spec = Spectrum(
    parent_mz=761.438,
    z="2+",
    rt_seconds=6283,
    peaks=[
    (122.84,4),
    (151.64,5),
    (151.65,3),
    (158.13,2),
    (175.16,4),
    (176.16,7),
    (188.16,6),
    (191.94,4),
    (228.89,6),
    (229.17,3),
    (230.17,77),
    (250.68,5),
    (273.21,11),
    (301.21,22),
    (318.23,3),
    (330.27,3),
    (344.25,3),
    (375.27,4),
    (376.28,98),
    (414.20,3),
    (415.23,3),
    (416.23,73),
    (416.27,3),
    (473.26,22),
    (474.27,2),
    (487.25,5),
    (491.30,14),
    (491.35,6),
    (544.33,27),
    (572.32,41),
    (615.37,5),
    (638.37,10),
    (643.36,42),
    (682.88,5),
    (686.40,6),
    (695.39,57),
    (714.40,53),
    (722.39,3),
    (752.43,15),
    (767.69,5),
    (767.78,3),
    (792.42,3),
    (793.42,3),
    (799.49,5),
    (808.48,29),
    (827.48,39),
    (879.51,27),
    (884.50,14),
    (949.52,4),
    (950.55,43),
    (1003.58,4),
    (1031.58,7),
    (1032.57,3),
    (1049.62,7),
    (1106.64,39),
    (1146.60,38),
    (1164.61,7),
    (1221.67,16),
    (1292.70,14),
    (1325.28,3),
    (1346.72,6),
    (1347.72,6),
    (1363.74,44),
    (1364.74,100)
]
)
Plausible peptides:
1. [TMT6plex]-ADGVAAIGFDK[TMT6plex] [0.99]
PTMs: a TMT 6/10/11-plex tag on the N-terminus and a TMT 6/10/11-plex tag on K11 | Matched intensity: 74% | Cleavages seen: 10 of 10 | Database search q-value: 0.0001 | Precursor neutral mass: 1520.861 Da
Identified fragments:
mz,ion
230.17,intact tag
273.21,a1
301.21,b1
376.28,y1
416.23,b2
473.26,b3
491.30,y2
544.33,a4
572.32,b4
615.37,a5
638.37,y3
643.36,b5
686.40,a6
695.39,y4
714.40,b6
752.43,prec-H2O++
799.49,a7
808.48,y5
827.48,b7
879.51,y6
884.50,b8
950.55,y7
1003.58,a9
1031.58,b9
1049.62,y8
1106.64,y9
1146.60,b10
1221.67,y10

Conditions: This one is from Lacticaseibacillus rhamnosus. The proteins had been digested by trypsin. Fragmentation by HCD.